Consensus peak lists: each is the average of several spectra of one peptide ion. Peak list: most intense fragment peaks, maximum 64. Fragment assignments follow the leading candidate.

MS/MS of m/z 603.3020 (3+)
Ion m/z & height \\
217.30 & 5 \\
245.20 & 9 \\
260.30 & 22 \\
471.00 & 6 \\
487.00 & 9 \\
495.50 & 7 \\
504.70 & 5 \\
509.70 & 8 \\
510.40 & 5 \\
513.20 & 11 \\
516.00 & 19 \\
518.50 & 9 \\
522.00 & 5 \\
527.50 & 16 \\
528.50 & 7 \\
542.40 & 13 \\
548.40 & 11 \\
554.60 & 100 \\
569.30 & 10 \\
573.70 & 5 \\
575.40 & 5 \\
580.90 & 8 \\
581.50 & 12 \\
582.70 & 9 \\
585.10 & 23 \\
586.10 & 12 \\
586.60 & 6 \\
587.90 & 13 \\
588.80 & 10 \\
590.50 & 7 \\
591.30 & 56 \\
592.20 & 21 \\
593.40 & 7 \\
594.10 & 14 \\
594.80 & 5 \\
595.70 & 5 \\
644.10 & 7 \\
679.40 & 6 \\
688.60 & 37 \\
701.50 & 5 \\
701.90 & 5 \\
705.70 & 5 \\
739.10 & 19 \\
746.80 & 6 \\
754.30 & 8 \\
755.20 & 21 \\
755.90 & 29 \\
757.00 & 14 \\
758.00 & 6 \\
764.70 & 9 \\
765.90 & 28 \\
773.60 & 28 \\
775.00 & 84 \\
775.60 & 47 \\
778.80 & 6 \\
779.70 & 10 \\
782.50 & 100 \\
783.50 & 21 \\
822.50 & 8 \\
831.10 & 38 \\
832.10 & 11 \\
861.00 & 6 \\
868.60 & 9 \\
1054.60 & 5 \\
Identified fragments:
260.30: y2
569.30: y5
755.20: y6
868.60: y7
1054.60: y8
688.60: y11²⁺
739.10: y12²⁺
782.50: y13²⁺
831.10: y14²⁺
245.20: b2
754.30: b7
471.00: b8²⁺
527.50: b9²⁺
775.00: b13²⁺
679.40: y11-H2O²⁺
773.60: y13-H2O²⁺
518.50: b9-H2O²⁺
765.90: b13-H2O²⁺
554.60: y14³⁺ or b14³⁺
Match: FPSTPSHWLWGHDLK
Match confidence: very strong, 99%
Close rivals: -
Modified residues: none | Chemical formula: C87H118N22O21 | Calculated mass: 1806.8842 Da | Bonds covered: 9 of 14 | Protein match: Cytochrome P450 4A14 (Cyp4a14, P20817) | Position in protein: 51-65 | Protein's organism: Rattus norvegicus

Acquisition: The sample comes from Rattus norvegicus. The experiment used CID for fragmentation. Fragment m/z values are accurate only to about 0.5.